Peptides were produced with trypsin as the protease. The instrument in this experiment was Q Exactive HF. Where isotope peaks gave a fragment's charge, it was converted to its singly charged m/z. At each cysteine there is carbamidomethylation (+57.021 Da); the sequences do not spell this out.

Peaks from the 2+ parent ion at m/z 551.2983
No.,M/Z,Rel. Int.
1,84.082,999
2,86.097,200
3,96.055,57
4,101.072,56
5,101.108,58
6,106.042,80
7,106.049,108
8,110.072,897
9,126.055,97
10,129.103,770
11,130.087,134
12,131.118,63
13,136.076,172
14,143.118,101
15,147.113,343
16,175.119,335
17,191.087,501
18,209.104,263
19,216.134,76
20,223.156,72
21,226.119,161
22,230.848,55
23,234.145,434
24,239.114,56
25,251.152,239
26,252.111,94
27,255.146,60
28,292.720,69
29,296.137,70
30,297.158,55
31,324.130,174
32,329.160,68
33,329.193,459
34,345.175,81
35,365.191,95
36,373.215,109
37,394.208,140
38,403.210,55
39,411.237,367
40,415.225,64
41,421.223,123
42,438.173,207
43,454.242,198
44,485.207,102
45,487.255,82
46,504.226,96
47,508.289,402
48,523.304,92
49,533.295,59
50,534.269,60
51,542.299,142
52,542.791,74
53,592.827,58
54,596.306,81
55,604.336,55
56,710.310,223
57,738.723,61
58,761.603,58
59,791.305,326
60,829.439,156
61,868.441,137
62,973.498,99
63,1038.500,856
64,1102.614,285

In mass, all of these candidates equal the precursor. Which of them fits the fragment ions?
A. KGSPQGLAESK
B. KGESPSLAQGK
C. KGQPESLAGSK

A (KGSPQGLAESK).

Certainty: firm, 99%
Assignments: y1 +K 147.113, y2 +S 234.145, y6 604.336, y8 +PQ 829.439, y8²⁺ 415.225, y10 +GS 973.498, y10²⁺ 487.255, b9 868.441, y1-H2O 129.103, y1-NH3 130.087, y2-H2O 216.134, y3-H2O 345.175, b3-H2O 255.146, a1 101.108, p-H2O²⁺ 542.299, p-NH3²⁺ 542.791, imm. K-NH3 84.082, imm. L/I 86.097, imm. Q 101.072